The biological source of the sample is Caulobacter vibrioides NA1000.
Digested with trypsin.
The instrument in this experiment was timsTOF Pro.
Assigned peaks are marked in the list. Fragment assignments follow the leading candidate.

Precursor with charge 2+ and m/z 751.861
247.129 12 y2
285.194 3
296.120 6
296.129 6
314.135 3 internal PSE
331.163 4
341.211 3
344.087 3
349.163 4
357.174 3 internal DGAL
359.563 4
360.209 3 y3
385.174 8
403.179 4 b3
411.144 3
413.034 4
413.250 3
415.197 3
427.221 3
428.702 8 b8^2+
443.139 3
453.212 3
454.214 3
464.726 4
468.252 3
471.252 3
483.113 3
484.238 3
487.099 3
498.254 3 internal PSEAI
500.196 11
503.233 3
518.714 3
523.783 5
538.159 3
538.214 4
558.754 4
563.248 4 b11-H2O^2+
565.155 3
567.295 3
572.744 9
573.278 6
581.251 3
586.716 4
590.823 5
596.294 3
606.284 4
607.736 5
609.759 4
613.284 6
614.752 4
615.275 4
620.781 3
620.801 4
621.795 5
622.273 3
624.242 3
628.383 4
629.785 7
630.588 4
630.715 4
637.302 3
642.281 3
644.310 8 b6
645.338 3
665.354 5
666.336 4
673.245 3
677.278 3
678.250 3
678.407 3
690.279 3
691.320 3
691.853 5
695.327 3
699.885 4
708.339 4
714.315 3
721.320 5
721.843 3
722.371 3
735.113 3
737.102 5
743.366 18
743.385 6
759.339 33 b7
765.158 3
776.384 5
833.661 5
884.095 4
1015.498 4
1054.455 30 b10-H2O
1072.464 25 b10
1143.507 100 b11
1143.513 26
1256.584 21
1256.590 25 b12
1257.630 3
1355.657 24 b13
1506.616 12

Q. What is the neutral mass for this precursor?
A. The calculation (m/z − 1.00728) × 2 returns 1501.707 Da.

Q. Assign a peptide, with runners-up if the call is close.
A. RMDGALDPSEAIVE
Conf.: high, 98%
Not ruled out: nothing close